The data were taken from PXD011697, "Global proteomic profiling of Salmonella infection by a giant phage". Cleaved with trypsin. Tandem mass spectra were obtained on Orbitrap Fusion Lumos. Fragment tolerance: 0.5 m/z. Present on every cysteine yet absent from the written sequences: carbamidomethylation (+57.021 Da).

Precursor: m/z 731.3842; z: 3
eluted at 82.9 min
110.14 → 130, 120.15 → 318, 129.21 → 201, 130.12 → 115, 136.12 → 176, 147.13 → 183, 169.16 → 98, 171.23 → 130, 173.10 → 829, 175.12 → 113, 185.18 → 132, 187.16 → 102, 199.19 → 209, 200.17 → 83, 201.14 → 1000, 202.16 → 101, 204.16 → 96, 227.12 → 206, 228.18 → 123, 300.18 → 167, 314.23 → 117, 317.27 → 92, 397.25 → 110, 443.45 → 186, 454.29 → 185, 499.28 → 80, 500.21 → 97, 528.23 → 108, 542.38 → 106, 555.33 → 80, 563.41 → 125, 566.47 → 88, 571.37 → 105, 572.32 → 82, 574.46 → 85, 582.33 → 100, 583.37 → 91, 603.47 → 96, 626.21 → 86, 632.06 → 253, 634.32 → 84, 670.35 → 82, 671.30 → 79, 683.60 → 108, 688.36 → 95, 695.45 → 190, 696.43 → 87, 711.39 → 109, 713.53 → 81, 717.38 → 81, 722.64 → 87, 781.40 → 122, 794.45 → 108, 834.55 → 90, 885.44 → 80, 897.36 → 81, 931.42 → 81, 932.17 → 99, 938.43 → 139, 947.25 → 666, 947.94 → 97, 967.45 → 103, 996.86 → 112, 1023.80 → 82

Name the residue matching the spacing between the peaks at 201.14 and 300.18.
Subtraction gives 99.04, which matches the residue mass of valine (V) (99.07).

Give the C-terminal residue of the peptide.
Lysine, i.e. K.

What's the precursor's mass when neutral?
2191.131 Da [(m/z − 1.00728) × 3].

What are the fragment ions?
147.13 [y1] | 204.16 [y2] | 317.27 [y3] | 454.29 [y4] | 582.33 [y5] | 695.45 [y6] | 794.45 [y7] | 603.47 [y11 2+] | 683.60 [y12 2+] | 947.25 [y17 2+] | 996.86 [y18 2+] | 201.14 [b2] | 300.18 [b3] | 397.25 [b4] | 571.37 [b11 2+] | 1023.80 [b19 2+] | 187.16 [y2-NH3] | 173.10 [a2] | 110.14 [imm. H] | 696.43 [y6 isotope]

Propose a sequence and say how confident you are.
TVVPESTLCGPEQVLQHLGK, high, 99%